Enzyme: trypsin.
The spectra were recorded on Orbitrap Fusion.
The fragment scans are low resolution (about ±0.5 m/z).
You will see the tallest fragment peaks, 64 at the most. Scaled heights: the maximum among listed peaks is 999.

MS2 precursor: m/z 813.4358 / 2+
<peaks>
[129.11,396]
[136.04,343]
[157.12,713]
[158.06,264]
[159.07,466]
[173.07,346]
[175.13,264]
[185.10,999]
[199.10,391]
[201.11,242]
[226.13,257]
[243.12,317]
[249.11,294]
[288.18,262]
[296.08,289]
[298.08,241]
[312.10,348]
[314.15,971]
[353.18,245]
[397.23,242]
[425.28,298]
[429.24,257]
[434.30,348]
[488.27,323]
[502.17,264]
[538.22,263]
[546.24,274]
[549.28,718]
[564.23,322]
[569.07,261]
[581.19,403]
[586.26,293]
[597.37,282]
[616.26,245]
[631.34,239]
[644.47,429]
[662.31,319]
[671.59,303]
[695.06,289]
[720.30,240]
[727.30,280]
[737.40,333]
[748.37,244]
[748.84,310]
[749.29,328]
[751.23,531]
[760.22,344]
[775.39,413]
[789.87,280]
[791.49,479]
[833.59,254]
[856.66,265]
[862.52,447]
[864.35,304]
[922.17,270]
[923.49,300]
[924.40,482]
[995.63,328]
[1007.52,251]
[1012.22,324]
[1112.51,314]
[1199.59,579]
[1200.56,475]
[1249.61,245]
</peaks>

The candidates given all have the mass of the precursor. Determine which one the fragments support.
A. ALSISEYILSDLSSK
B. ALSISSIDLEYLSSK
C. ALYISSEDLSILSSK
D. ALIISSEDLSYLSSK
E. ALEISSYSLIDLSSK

Option E. Number of matched b and y ions: 5 for A, 3 for B, 3 for C, 4 for D and 9 for E.

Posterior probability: 99%
Peak identities: 129.11 -> y1-H2O | 136.04 -> Y immonium | 157.12 -> a2 | 185.10 -> b2 | 296.08 -> b3-H2O | 314.15 -> b3 | 434.30 -> y4 | 549.28 -> y5 | 662.31 -> y6 | 775.39 -> y7 | 862.52 -> y8 | 1007.52 -> y9-H2O | 1112.51 -> y10 | 1199.59 -> y11 | 1200.56 -> y11 13C